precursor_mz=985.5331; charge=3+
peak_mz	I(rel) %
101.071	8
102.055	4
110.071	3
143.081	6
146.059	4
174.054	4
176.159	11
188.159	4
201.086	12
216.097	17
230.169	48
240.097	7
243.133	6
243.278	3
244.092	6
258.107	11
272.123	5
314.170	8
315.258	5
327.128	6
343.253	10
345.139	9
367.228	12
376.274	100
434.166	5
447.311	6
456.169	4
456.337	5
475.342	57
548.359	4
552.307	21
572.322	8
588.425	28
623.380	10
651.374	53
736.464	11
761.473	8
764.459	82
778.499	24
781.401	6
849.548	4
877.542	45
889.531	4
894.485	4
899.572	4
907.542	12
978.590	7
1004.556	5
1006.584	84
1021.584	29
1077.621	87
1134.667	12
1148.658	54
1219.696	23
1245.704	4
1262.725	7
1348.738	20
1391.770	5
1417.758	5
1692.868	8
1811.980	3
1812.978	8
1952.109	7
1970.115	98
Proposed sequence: (tmt)-HGQVLLEAAAESQEQLNEW(kyn)LVK(tmt) - 90%
Mods: a TMT 6/10/11-plex tag on the N-terminus, oxidation to kynurenine on W19 and a TMT 6/10/11-plex tag on K22
Elemental formula: C125[13C]8H214N32[15N]2O41
Calculated monoisotopic mass: 2953.5915 Da
Share of listed intensity explained: 83%
Bond coverage: 19 of 21
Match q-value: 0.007
Protein match: Phosphoinositide phospholipase C (NEMVEDRAFT_v1g124290, A7SMY6)
Precursor neutral mass: 2953.577 Da
Stretches of unproven order: G2-Q3, S12-Q13
Peak annotations:
y1: 376.274
y2: 475.342
y3: 588.425
y4: 778.499
y5: 907.542
y6: 1021.584
y7: 1134.667
y8: 1262.725
y9: 1391.770
b1: 367.228
b3: 552.307
b4: 651.374
b5: 764.459
b6: 877.542
b7: 1006.584
b8: 1077.621
b9: 1148.658
b10: 1219.696
b11: 1348.738
b14: 1692.868
y4-NH3: 761.473
y5-H2O: 889.531
y6-NH3: 1004.556
y8-NH3: 1245.704
b12-H2O: 1417.758
a4: 623.380
a5: 736.464
a6: 849.548
a7: 978.590
int(AA): 143.081
int(EA): 201.086
int(SQ): 216.097
int(QE-H2O): 240.097
int(LE): 243.133
int(NE): 244.092
int(QE): 258.107
int(EAA): 272.123
int(LEA): 314.170
int(ESQ-H2O): 327.128
int(ESQ): 345.139
int(NEW(kyn)): 434.166
immonium Q: 101.071
immonium E: 102.055
immonium H: 110.071
tag ion: 230.169

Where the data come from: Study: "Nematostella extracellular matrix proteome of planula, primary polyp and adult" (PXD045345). Origin (species): Nematostella vectensis. Experimental condition: material: decellularized mesoglea (extracellular matrix). Enzymatic digestion was performed using trypsin. Instrument for these spectra: Q Exactive.